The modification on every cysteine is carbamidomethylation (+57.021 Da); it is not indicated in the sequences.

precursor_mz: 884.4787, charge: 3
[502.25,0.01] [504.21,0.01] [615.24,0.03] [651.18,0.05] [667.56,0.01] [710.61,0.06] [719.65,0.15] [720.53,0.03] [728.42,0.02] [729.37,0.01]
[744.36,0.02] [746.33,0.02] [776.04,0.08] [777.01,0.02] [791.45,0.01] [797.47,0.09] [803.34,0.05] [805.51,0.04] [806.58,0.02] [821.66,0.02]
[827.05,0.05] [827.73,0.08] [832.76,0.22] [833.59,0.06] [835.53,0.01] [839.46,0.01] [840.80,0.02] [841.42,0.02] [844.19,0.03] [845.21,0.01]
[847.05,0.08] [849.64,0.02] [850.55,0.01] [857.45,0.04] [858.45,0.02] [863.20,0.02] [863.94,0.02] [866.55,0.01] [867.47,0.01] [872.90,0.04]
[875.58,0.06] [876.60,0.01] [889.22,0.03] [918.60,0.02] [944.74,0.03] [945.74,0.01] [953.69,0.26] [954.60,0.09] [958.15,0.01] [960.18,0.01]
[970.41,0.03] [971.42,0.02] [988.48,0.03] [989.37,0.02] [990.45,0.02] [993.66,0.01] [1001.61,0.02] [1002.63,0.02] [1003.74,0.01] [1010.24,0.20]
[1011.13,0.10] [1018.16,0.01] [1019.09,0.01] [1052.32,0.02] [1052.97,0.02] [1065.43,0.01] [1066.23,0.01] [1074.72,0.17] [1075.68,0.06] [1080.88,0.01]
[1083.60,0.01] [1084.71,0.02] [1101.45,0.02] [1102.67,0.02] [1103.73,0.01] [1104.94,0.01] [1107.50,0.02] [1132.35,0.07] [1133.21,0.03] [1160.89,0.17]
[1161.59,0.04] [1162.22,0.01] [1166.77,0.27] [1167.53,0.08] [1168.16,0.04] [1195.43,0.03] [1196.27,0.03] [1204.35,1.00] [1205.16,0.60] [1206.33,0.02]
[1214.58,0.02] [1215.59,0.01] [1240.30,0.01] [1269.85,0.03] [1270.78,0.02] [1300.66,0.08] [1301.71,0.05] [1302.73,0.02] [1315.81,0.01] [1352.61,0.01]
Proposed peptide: LMSGDELEILIHPEGVLPVMAFLK - near certain, 99%
PTMs: none | Mass error: +1.1 ppm | Explained intensity: 52% | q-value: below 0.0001 | Measured neutral mass: 2650.414 Da | Residues whose order the peaks leave open: D5-E6, P13-E14, G15-L17, P18-K24
Fragment ions: 805.51 -> y7, 1074.72 -> y10, 1300.66 -> y12, 651.18 -> y12++, 719.65 -> y13++, 776.04 -> y14++, 832.76 -> y15++, 889.22 -> y16++, 953.69 -> y17++, 1010.24 -> y18++, 1132.35 -> y20++, 1160.89 -> y21++, 1204.35 -> y22++, 1269.85 -> y23++, 875.58 -> b8, 988.48 -> b9, 1214.58 -> b11, 615.24 -> b6-H2O, 857.45 -> b8-H2O, 806.58 -> y7 isotope, 858.45 -> b8-H2O isotope, 876.60 -> b8 isotope, 989.37 -> b9 isotope, 1075.68 -> y10 isotope, 1215.59 -> b11 isotope, 1301.71 -> y12 isotope

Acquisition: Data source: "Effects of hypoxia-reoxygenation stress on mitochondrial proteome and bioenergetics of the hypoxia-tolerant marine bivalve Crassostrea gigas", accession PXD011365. Species: Magallana gigas. Recorded for this sample: material: gill mitochondria; extract: phosphoprotein-enriched mitochondrial proteins. Cleavage enzyme: trypsin. Expect fragment mass errors of up to 0.5 m/z.